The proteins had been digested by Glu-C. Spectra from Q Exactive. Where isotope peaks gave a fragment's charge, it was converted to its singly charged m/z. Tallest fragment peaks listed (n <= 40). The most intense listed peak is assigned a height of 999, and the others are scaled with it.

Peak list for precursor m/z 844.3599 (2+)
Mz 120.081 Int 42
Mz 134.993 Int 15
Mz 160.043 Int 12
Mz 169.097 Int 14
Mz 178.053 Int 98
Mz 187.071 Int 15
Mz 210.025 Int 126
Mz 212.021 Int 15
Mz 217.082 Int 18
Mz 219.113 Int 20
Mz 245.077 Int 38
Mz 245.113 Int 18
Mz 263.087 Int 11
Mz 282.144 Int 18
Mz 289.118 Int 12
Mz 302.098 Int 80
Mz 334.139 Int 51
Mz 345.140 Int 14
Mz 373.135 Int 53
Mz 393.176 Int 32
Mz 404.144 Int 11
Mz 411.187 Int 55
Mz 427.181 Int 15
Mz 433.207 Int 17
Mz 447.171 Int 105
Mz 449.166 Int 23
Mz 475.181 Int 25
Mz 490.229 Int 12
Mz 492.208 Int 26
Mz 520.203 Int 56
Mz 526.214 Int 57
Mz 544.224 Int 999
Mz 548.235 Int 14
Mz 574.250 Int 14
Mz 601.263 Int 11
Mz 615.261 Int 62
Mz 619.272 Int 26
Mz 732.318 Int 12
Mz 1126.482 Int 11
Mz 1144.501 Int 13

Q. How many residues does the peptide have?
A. Its length is 16 residues.

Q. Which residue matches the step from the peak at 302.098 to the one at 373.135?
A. The spacing of 71.037 matches alanine (A), whose residue mass is 71.037.

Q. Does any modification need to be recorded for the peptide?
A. No modifications to list.

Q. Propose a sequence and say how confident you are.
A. ADDAFVGFSYAPPSED - 0.99

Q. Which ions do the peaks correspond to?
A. 120.081 = immonium F, 169.097 = int AP, 187.071 = b2, 217.082 = int SE, 219.113 = int AF, 245.077 = y2-H2O, 263.087 = y2, 282.144 = int PPS, 302.098 = b3, 334.139 = int DAF, 345.140 = a4, 373.135 = b4, 411.187 = int PPSE, 433.207 = int DAFV, 447.171 = y4, 449.166 = int DDAF, 492.208 = a5, 520.203 = b5, 526.214 = y5-H2O, 544.224 = y5, 601.263 = b6-H2O, 615.261 = y6, 619.272 = b6, 1126.482 = b11-H2O, 1144.501 = b11

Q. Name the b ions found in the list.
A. b2, b3, b4, b5, b6 and b11.